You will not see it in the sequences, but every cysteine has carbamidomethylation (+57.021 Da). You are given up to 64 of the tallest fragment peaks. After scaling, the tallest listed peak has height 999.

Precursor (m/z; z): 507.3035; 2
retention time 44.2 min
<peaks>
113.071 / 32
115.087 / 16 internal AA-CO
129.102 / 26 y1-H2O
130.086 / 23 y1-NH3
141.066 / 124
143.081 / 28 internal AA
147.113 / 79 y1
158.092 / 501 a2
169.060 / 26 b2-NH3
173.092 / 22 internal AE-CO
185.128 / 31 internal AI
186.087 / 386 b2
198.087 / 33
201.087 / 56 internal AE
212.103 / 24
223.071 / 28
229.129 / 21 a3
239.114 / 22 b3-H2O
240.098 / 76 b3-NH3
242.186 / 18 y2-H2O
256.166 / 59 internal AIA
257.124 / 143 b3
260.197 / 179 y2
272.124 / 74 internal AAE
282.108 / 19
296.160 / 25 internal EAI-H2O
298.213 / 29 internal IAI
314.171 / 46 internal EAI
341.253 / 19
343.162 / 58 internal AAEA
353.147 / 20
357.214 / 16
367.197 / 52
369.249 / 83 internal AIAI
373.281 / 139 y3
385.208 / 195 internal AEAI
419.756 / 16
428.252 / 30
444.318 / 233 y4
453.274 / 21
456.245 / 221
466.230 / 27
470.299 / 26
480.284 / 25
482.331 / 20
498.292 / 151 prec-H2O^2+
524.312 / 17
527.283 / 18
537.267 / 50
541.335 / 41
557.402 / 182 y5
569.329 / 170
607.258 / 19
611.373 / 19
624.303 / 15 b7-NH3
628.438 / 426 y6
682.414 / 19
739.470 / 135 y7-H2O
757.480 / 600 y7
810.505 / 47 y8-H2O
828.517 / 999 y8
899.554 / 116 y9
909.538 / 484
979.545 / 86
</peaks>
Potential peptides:
1. NAAEAIAILK (99%)
PTMs: none; Elemental formula: C45H80N12O14; Calculated monoisotopic mass: 1012.5917 Da; Precursor error: +0.7 ppm; Share of listed intensity explained: 76%; Source protein: Large ribosomal subunit protein uL22 (rplV, Q99S26); Protein's organism: Staphylococcus aureus; Order not shown by the fragments: none

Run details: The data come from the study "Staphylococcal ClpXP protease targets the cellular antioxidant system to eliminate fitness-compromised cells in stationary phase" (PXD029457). The sample was sourced from Staphylococcus aureus. Enzyme used for proteolysis: trypsin. These spectra were measured on Orbitrap Fusion Lumos.